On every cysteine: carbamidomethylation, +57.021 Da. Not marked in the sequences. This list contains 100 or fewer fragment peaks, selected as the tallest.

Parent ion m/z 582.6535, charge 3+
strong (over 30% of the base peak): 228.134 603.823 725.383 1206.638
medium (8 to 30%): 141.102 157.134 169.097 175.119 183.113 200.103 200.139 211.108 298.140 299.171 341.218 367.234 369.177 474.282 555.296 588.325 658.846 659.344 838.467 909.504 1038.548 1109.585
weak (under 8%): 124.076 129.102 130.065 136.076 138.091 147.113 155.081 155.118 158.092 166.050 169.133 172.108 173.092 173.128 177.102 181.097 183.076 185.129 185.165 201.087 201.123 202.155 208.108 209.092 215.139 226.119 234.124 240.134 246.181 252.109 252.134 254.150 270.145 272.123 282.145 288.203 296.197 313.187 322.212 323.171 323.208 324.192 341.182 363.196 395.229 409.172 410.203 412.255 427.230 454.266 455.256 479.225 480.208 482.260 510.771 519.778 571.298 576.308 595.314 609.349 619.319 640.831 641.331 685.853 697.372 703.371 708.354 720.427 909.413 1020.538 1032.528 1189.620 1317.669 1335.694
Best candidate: INLAQPAEAIHNWIR, probability 99%
Calculated mass: 1744.9373 Da | Mass error: +0.8 ppm | Matched intensity: 81% | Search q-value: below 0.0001 | Protein: formyltetrahydrofolate dehydrogenase (aldh1l2, A0A8P4KPP6) | Stretches of unproven order: I1-N2
Peaks accounted for:
* 175.119 = y1
* 288.203 = y2
* 474.282 = y3
* 588.325 = y4
* 725.383 = y5
* 363.196 = y5^2+
* 838.467 = y6
* 909.504 = y7
* 455.256 = y7^2+
* 1038.548 = y8
* 519.778 = y8^2+
* 1109.585 = y9
* 555.296 = y9^2+
* 1206.638 = y10
* 603.823 = y10^2+
* 703.371 = y12^2+
* 228.134 = b2
* 341.218 = b3
* 412.255 = b4
* 158.092 = y1-NH3
* 571.298 = y4-NH3
* 708.354 = y5-NH3
* 1020.538 = y8-H2O
* 510.771 = y8-H2O^2+
* 1189.620 = y10-NH3
* 595.314 = y10-NH3^2+
* 1317.669 = y11-NH3
* 658.846 = y11-H2O^2+
* 659.344 = y11-NH3^2+
* 211.108 = b2-NH3
* 323.208 = b3-H2O
* 324.192 = b3-NH3
* 395.229 = b4-NH3
* 200.139 = a2
* 141.102 = internal PA-CO
* 157.134 = internal LA-CO
* 169.097 = internal PA
* 172.108 = internal AQ-CO
* 173.092 = internal AE-CO
* 183.076 = internal AE-H2O
* 185.129 = internal LA
* 200.103 = internal AQ
* 201.087 = internal AE
* 226.119 = internal QP
* 252.109 = internal HN
* 272.123 = internal AEA
* 298.140 = internal PAE
* 299.171 = internal NLA
* 313.187 = internal LAQ
* 369.177 = internal PAEA
* 427.230 = internal NLAQ
* 482.260 = internal PAEAI
* 619.319 = internal PAEAIH

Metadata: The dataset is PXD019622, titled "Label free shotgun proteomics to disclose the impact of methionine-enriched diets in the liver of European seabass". The sample was obtained from Dicentrarchus labrax. Sample details: material: liver; time: 85 days of feeding. Cleavage enzyme: trypsin. Data were collected on Q Exactive.